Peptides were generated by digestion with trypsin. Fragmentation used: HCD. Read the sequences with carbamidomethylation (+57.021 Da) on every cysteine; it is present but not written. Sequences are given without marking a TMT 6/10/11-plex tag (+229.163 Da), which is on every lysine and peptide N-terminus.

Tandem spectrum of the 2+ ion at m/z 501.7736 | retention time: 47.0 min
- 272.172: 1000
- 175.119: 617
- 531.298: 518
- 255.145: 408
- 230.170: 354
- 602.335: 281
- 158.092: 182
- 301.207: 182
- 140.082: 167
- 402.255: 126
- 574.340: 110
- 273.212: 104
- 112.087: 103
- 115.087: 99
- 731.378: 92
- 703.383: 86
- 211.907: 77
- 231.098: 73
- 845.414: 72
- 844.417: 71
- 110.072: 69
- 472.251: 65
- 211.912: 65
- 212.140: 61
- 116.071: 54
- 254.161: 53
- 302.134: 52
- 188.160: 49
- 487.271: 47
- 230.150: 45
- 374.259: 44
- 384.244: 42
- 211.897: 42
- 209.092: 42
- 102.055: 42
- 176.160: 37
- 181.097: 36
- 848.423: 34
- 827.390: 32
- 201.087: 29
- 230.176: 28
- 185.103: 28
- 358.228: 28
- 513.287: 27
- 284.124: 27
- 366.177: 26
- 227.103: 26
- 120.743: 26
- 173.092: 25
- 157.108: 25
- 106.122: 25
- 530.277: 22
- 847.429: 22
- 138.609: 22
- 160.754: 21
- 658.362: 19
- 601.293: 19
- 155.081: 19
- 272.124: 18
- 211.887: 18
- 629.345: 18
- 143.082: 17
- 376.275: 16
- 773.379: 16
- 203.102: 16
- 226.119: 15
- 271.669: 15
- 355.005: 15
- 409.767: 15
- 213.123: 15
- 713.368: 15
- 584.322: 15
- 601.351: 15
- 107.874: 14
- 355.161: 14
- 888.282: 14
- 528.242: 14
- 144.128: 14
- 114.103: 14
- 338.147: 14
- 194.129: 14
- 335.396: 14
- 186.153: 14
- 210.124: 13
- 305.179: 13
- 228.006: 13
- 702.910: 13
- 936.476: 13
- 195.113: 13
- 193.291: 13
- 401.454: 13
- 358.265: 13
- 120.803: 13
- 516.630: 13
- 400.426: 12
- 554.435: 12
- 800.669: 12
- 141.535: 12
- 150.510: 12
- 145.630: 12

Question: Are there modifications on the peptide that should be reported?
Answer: No, none.

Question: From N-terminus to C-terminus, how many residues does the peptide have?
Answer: It has 7 residues.

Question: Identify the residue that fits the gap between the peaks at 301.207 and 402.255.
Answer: Gap of 101.048 observed, consistent with residue mass 101.048 for threonine (T).

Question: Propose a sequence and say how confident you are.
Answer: ATEAEPR (99%)

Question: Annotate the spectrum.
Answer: 102.055 imm. E | 112.087 imm. R-NH3 | 157.108 y1-H2O | 158.092 y1-NH3 | 173.092 EA-CO internal | 175.119 y1 | 201.087 EA internal | 203.102 TE-CO internal | 209.092 EP-H2O internal | 227.103 EP internal | 230.170 whole tag | 231.098 TE internal | 254.161 y2-H2O | 255.145 y2-NH3 | 272.172 y2 | 273.212 a1 | 284.124 TEA-H2O internal | 301.207 b1 | 302.134 TEA internal | 374.259 a2 | 384.244 b2-H2O | 402.255 b2 | 472.251 y4 | 513.287 b3-H2O | 531.298 b3 | 574.340 a4 | 584.322 b4-H2O | 601.293 y5 | 602.335 b4 | 703.383 a5 | 713.368 b5-H2O | 731.378 b5

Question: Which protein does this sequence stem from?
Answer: Slender lobes-like protein (CG12592, Q9VGZ8), residues 524 to 530; number of other genes with the same peptide: 1.